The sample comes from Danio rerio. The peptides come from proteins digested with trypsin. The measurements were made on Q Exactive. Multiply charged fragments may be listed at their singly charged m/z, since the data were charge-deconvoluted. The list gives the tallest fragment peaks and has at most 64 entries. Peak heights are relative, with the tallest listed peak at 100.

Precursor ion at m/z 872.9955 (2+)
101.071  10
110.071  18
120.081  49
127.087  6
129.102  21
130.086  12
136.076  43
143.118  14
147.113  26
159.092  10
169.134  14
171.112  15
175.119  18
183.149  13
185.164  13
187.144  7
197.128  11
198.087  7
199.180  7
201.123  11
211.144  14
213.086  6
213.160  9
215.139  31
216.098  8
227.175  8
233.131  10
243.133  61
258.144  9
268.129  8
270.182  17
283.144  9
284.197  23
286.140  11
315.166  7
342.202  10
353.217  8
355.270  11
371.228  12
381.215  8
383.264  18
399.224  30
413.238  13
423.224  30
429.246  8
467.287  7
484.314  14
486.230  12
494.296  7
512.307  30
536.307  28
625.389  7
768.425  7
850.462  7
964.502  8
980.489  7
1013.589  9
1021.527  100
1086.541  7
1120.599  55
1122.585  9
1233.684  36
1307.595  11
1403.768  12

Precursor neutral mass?
By the relation M = (m/z − 1.00728) × 2, M is 1743.976 Da.

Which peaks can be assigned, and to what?
y1 +K (147.113) | y3 +FE (423.224) | y4 +I (536.307) | y7 +SQV (850.462) | y8 +N (964.502) | y9 +G (1021.527) | y10 +V (1120.599) | y11 +L (1233.684) | b2 +IE (243.133) | b3 +V (342.202) | b4 +G (399.224) | b5 +L (512.307) | b6 +L (625.389) | y1-H2O (129.102) | y1-NH3 (130.086) | y2-H2O (258.144) | b4-H2O (381.215) | b5-H2O (494.296) | a2 (215.139) | a4 (371.228) | a5 (484.314) | GL-CO internal (143.118) | GL internal (171.112) | LV-CO internal (185.164) | SQ-H2O internal (198.087) | LL-CO internal (199.180) | LV internal (213.160) | SQ internal (216.098) | LL internal (227.175) | EVG-H2O internal (268.129) | VGL internal (270.182) | GLL internal (284.197) | EVG internal (286.140) | SQV internal (315.166) | VGLL internal (383.264) | Q immonium (101.071) | F immonium (120.081)

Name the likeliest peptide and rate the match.
1) IEVGLLVGNSQVIFEK - almost certain

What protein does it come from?
Vesicle-fusing ATPase (nsfa, A0A8M9PEX3), residues 172 to 187.

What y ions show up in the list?
y1, y3, y4, y7, y8, y9, y10 and y11.